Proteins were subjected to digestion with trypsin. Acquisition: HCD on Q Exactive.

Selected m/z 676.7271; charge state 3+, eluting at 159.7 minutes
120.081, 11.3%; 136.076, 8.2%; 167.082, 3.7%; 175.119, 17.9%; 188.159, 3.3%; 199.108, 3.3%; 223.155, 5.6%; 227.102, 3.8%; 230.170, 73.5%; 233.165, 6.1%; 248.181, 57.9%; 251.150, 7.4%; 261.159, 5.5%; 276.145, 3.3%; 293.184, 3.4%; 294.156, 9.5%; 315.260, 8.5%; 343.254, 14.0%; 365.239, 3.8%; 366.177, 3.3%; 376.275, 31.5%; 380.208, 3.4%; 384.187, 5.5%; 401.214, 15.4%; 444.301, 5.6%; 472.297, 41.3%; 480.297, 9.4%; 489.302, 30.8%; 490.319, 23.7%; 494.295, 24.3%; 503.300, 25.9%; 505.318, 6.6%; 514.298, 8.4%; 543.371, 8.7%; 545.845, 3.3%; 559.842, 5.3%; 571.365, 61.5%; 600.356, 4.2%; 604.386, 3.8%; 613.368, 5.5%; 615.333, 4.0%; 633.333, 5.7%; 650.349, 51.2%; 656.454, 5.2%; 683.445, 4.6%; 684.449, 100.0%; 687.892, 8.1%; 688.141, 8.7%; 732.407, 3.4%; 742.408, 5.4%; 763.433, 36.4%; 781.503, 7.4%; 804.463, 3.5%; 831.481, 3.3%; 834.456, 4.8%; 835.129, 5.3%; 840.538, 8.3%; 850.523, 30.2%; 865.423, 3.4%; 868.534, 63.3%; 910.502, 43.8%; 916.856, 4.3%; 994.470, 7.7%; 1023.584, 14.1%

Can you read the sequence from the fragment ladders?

The precursor ion (m/z 676.7271, charge 3+) has a neutral mass of 2027.159 Da.

The y series is read from the C-terminus and starts from water plus a proton (19.018):
y1 376.275: +357.257 = K(+229.16)
y2 490.319: +114.044 = N
y3 650.349: +160.030 = C(+57.02)
y4 763.433: +113.084 = L/I
y5 910.502: +147.069 = F
y6 1023.584: +113.082 = L/I
From the end of the y ladder to the whole peptide (MH+): 1004.58 = an open gap

b ions read from the N-terminal end; the starting point is a proton (1.007):
b1 343.254: +342.247 = L/I with the terminal +229.16
b2 472.297: +129.043 = E
b3 571.365: +99.068 = V
b4 684.449: +113.084 = L/I
b5 781.503: +97.054 = P
b6 868.534: +87.031 = S

b 868.534 plus y 1023.584 differs from the neutral mass plus two protons by 137.06 = H

The match is [+229.1629]-IEVLPSHLFLC[+57.0215]NK[+229.1629] (calculated mass 2027.164 Da). These steps cannot tell L from I.

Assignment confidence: very strong
Fragment matches:
immonium F	120.081
internal HL-CO	223.155
whole tag	230.170
internal LF-CO	233.165
internal HL	251.150
internal LF	261.159
a1	315.260
b1	343.254
y1	376.275
a2	444.301
b2	472.297
y2	490.319
b7-H2O 2+	494.295
b7 2+	503.300
a3	543.371
b8 2+	559.842
b3	571.365
y8-H2O 2+	615.333
y3	650.349
a4	656.454
b4	684.449
y4	763.433
b5	781.503
y12-H2O 2+	834.456
a6	840.538
b6-H2O	850.523
b6	868.534
y5	910.502
y6	1023.584